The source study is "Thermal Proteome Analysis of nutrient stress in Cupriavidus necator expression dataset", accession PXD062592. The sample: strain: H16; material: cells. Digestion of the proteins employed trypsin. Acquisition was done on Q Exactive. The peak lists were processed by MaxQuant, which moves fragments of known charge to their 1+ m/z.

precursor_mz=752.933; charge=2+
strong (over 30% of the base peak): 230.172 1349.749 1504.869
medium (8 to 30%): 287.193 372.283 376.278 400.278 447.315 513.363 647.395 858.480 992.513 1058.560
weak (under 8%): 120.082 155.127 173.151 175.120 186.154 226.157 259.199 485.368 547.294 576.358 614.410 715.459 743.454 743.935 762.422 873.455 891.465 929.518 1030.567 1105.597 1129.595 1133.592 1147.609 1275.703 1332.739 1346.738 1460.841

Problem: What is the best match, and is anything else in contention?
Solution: (tmt)-GLLTEDAEAK(tmt)
Chance of being right: 99%

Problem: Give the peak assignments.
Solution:
1504.87 p
230.17 intact tag
858.48 b6
400.28 b2
647.40 y4
447.32 y2
287.19 b1
376.28 y1
372.28 a2
513.36 b3
992.51 y7
1058.56 b8
891.47 y6
1105.60 y8
762.42 y5
614.41 b4
929.52 b7
1129.60 b9
576.36 y3
743.45 b5
743.94 p-H2O²⁺
485.37 a3
259.20 a1
873.46 y6-H2O
1030.57 a8
715.46 a5

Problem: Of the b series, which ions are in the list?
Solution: b1, b2, b3, b4, b5, b6, b7, b8 and b9.

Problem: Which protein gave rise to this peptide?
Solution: Glutamine--fructose-6-phosphate aminotransferase [isomerizing] (glmS, Q0KF06), residues 427 to 436.

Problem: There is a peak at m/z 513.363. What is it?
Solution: m/z: 513.363 | Ion: b3 | Description: the first 3 residues (GLL), charge 1+